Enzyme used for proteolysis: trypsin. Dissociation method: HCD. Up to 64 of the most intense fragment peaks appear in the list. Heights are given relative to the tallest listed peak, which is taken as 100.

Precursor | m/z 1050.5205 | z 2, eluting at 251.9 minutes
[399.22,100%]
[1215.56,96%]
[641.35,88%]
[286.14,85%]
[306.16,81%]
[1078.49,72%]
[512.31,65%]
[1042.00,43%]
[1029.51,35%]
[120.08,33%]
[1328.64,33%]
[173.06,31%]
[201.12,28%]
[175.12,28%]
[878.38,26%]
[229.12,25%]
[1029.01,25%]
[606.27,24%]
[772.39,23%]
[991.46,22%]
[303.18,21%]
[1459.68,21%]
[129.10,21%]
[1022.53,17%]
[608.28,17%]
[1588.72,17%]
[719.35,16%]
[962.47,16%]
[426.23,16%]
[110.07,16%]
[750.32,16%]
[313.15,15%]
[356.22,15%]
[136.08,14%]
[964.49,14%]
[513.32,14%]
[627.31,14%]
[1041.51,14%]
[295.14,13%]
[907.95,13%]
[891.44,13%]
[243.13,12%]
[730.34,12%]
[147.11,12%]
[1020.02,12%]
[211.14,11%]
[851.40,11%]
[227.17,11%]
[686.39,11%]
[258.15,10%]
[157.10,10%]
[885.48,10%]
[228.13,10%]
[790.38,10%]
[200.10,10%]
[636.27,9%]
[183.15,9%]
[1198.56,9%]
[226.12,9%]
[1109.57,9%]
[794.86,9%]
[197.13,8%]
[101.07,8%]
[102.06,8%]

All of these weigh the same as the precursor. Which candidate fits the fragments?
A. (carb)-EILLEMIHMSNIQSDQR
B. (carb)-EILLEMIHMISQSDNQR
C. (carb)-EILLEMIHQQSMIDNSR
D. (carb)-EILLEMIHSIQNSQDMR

D. Looking at matched b and y ions, we get 21 for A, 21 for B, 20 for C and 26 for D.

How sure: 99%
Explained peaks:
101.07,imm Q
102.06,imm E
110.07,imm H
173.06,b1
175.12,y1
201.12,internal SI
227.17,internal IL
243.13,internal LE
258.15,a2
286.14,b2
306.16,y2
356.22,internal LLE
399.22,b3
512.31,b4
608.28,y10(2+)
636.27,y5
641.35,b5
730.34,y12(2+)
750.32,y6
772.39,b6
794.86,y13(2+)
851.40,y14(2+)
878.38,y7
885.48,b7
907.95,y15(2+)
964.49,y16(2+)
991.46,y8
1022.53,b8
1041.51,precursor-H2O(2+)
1042.00,precursor-NH3(2+)
1078.49,y9
1109.57,b9
1215.56,y10
1328.64,y11
1459.68,y12
1588.72,y13